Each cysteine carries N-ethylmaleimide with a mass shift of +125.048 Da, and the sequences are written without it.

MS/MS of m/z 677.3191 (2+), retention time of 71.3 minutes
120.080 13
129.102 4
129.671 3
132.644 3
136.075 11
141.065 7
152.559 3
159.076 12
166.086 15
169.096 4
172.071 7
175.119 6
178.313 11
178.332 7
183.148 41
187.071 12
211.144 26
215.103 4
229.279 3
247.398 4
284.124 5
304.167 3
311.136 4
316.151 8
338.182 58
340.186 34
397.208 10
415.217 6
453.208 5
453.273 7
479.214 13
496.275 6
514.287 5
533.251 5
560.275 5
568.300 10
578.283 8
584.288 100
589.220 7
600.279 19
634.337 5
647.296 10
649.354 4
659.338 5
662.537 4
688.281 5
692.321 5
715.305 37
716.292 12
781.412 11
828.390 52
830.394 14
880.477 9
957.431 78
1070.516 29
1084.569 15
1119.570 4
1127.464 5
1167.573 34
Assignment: GEPLEIDFDYR [high, 99%]
Elemental formula: C61H88N14O21
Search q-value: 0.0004
Neutral mass: 1352.624 Da
Residues the ladder does not order: G1-E2
Interpreted peaks:
120.08	F immonium
136.08	Y immonium
159.08	a2
175.12	y1
183.15	PL-CO internal
187.07	b2
211.14	PL internal
284.12	b3
338.18	y2
340.19	EPL internal
397.21	b4
453.21	y3
453.27	PLEI internal
479.21	y7++
568.30	PLEID internal
584.29	y9++
600.28	y4
715.31	y5
828.39	y6
957.43	y7
1070.52	y8
1167.57	y9

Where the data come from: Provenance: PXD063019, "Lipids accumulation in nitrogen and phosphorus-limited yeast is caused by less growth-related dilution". Species listed for the study: Yarrowia lipolytica and Rhodotorula toruloides. Experimental condition: strain: IFO0880; material: cells; method: label-free data-dependent acquisition, Orbitrap Fusion Lumos. The digesting enzyme was trypsin. The fragmentation method was HCD.